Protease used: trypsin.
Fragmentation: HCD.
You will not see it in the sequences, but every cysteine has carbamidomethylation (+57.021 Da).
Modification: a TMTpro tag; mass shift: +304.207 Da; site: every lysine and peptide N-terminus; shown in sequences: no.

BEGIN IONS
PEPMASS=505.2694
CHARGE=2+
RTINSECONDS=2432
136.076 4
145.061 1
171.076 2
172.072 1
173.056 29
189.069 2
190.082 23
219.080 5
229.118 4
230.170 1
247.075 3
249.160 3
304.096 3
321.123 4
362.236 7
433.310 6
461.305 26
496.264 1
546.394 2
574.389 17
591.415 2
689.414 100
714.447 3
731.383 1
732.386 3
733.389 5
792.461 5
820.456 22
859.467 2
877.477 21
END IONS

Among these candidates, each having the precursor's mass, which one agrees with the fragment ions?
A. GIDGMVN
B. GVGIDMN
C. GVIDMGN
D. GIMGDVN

C, GVIDMGN.

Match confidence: confident
Annotation: 190.082 = y2; 321.123 = y3; 362.236 = b1; 461.305 = b2; 574.389 = b3; 689.414 = b4; 820.456 = b5; 877.477 = b6; 172.072 = y2-H2O; 173.056 = y2-NH3; 304.096 = y3-NH3; 859.467 = b6-H2O; 433.310 = a2; 546.394 = a3; 792.461 = a5; 496.264 = p-H2O^2; 189.069 = MG internal; 219.080 = DM-CO internal; 229.118 = ID internal; 247.075 = DM internal